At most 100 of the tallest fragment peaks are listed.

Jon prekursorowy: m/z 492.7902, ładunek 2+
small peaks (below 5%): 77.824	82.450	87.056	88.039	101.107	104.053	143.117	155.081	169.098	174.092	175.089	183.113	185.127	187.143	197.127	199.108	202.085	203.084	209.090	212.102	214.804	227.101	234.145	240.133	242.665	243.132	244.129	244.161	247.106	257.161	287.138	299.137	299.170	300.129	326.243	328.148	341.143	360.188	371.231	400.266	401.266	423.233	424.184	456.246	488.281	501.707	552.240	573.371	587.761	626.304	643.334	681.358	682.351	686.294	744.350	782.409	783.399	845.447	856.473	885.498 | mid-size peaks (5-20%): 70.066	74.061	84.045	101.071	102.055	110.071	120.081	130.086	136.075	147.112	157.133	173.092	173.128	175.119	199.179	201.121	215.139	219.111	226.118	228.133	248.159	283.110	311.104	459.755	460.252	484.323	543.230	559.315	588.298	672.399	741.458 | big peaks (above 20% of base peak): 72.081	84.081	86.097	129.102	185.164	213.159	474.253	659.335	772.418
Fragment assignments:
- y1+ +K, 147.112
- y2+ +T, 248.159
- y4+ +PE, 474.253
- y5+ +N, 588.298
- y6+ +A, 659.335
- y7+ +I, 772.418
- y8+ +I, 885.498
- b2+ +VI, 213.159
- b3+ +I, 326.243
- y1-H2O+, 129.102
- y1-NH3+, 130.086
- y4-H2O+, 456.246
- a2+, 185.164
- int(IA-CO), 157.133
- int(IA), 185.127
- int(PE-CO), 199.108
- int(PE-H2O), 209.090
- int(NP), 212.102
- int(PE), 227.101
- int(IAN), 299.170
- int(PET), 328.148
- int(NPE), 341.143
- P immonium, 70.066
- V immonium, 72.081
- T immonium, 74.061
- E-H2O immonium, 84.045
- K-NH3 immonium, 84.081
- L/I immonium, 86.097
- N immonium, 87.056
- K immonium, 101.107
- E immonium, 102.055
First choice: VIIANPETK
Conf.: secure, 99%
Competing matches: -
PTMs: none
Molecular formula: C44H77N11O14
Theoretical neutral mass: 983.5651 Da
Precursor error: +0.7 ppm
Matched intensity: 63%
Bond coverage: 7 of 8
Precursor neutral mass: 983.566 Da
Residues the ladder does not order: P6-E7

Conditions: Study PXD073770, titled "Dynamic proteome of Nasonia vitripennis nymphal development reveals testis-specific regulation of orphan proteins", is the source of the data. The sample was obtained from Nasonia vitripennis. Digestion: trypsin. The instrument in this experiment was Q Exactive HF.